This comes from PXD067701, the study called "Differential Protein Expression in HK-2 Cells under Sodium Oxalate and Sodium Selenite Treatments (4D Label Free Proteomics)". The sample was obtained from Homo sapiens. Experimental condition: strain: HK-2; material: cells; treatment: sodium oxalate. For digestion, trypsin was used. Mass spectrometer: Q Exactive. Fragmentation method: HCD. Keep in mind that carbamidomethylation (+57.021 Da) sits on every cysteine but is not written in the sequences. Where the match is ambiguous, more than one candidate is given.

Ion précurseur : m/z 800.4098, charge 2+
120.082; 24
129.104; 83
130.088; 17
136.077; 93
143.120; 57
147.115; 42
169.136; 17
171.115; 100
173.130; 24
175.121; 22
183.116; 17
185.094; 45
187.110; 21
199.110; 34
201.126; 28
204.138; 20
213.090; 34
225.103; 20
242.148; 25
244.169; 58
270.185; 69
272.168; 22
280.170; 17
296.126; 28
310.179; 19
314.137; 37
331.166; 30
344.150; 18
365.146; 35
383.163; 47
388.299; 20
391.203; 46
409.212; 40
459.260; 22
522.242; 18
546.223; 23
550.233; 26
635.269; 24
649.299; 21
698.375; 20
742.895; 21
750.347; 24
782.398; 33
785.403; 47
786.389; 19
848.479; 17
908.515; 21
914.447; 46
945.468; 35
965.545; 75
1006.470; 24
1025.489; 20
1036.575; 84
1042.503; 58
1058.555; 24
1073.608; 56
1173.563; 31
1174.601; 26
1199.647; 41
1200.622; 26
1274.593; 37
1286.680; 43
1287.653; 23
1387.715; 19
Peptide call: DPTSYAGYIEDLKK
Match confidence: confident, 99%
Modifications: none | Matched intensity: 36% | Protein match: Sodium/potassium-transporting ATPase subunit beta-3 (ATP1B3, P54709) | Protein positions: 99-112 | Taxon: Homo sapiens
Interpreted peaks:
120.082; 24 = unknown
129.104; 83 = y1-18
130.088; 17 = y1-17
136.077; 93 = immonium Y
143.120; 57 = unknown
147.115; 42 = y1
169.136; 17 = unknown
171.115; 100 = unknown
173.130; 24 = unknown
175.121; 22 = unknown
183.116; 17 = unknown
185.094; 45 = a2
187.110; 21 = unknown
199.110; 34 = unknown
201.126; 28 = unknown
204.138; 20 = unknown
213.090; 34 = b2
225.103; 20 = unknown
242.148; 25 = unknown
244.169; 58 = unknown
270.185; 69 = unknown
272.168; 22 = unknown
280.170; 17 = unknown
296.126; 28 = b3-18
310.179; 19 = unknown
314.137; 37 = b3
331.166; 30 = unknown
344.150; 18 = unknown
365.146; 35 = unknown
383.163; 47 = b4-18
388.299; 20 = y3
391.203; 46 = unknown
409.212; 40 = unknown
459.260; 22 = unknown
522.242; 18 = unknown
546.223; 23 = b5-18
550.233; 26 = unknown
635.269; 24 = b6
649.299; 21 = unknown
698.375; 20 = unknown
742.895; 21 = y13(2+)
750.347; 24 = unknown
782.398; 33 = unknown
785.403; 47 = unknown
786.389; 19 = unknown
848.479; 17 = unknown
908.515; 21 = y7
914.447; 46 = unknown
945.468; 35 = unknown
965.545; 75 = y8
1006.470; 24 = unknown
1025.489; 20 = unknown
1036.575; 84 = y9
1042.503; 58 = unknown
1058.555; 24 = unknown
1073.608; 56 = unknown
1173.563; 31 = unknown
1174.601; 26 = unknown
1199.647; 41 = y10
1200.622; 26 = unknown
1274.593; 37 = unknown
1286.680; 43 = y11
1287.653; 23 = unknown
1387.715; 19 = y12